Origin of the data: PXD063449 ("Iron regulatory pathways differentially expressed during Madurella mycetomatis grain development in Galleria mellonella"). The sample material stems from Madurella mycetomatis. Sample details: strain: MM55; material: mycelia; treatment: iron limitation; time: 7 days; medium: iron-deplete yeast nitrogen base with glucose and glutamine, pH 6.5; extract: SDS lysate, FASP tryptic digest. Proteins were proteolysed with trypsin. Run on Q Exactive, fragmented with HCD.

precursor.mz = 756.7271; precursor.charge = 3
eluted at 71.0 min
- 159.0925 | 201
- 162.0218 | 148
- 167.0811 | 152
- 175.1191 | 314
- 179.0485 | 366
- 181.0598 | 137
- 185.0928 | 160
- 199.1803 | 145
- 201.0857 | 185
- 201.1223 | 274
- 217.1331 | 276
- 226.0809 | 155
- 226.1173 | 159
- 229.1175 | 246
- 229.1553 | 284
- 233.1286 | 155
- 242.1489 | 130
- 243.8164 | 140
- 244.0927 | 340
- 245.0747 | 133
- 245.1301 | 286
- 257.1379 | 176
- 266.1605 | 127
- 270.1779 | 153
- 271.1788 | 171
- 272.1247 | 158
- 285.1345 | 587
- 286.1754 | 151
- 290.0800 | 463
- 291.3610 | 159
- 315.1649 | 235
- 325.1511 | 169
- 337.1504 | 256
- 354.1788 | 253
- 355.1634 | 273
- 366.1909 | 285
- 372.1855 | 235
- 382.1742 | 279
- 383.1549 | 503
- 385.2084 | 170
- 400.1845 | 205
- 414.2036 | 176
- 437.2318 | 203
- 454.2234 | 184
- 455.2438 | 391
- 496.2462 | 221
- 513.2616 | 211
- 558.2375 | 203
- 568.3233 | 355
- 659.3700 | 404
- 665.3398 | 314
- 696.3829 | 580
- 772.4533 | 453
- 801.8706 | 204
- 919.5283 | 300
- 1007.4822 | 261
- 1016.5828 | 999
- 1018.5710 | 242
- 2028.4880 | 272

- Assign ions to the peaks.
  175.1191 y1+, 257.1379 a2+, 271.1788 y2-NH3+, 285.1345 b2+, 366.1909 b3-H2O+, 437.2318 b4-H2O+, 455.2438 b4+, 496.2462 b9-H2O++, 568.3233 b5+, 659.3700 y5+, 696.3829 b6+, 772.4533 y6+, 919.5283 y7+, 1016.5828 y8+

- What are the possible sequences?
  HFVALQPSENEPFIEEIIR, probability 0.99